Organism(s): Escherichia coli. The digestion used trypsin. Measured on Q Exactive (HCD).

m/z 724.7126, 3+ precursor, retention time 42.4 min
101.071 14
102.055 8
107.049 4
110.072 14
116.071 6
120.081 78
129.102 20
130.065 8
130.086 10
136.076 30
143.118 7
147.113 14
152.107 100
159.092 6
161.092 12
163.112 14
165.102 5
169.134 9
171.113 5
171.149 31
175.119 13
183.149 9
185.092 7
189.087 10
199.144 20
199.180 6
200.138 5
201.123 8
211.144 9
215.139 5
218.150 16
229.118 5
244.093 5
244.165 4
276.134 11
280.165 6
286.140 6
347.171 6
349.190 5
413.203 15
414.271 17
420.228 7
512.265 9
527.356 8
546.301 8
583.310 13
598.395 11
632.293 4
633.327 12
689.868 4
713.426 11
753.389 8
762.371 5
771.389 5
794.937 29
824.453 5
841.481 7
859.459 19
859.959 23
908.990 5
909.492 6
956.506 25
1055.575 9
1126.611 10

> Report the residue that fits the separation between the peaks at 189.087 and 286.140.
With a residue mass of 97.053, proline (P) matches the gap of 97.053.

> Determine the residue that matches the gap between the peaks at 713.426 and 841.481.
Delta = 128.055; match: glutamine (Q) (residue mass 128.059).

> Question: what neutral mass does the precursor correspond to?
Taking the proton mass 1.00728 off the m/z and then multiplying by 3 gives 2171.116 Da.

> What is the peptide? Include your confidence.
TSPSIDVAFQAVDQDALK(+68.03)AK
Assignment confidence: near certain
Also possible: nothing close

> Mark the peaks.
101.071 [immonium Q] | 120.081 [immonium F] | 129.102 [y1-H2O] | 130.086 [y1-NH3] | 147.113 [y1] | 161.092 [a2] | 189.087 [b2] | 200.138 [y2-H2O] | 201.123 [y2-NH3] | 218.150 [y2] | 286.140 [b3] | 347.171 [int AFQ] | 413.203 [int PSID] | 414.271 [y3] | 527.356 [y4] | 583.310 [int PSIDVA] | 598.395 [y5] | 713.426 [y6] | 771.389 [b8] | 824.453 [y7-NH3] | 841.481 [y7] | 956.506 [y8] | 1055.575 [y9] | 1126.611 [y10]

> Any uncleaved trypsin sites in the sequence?
There are none.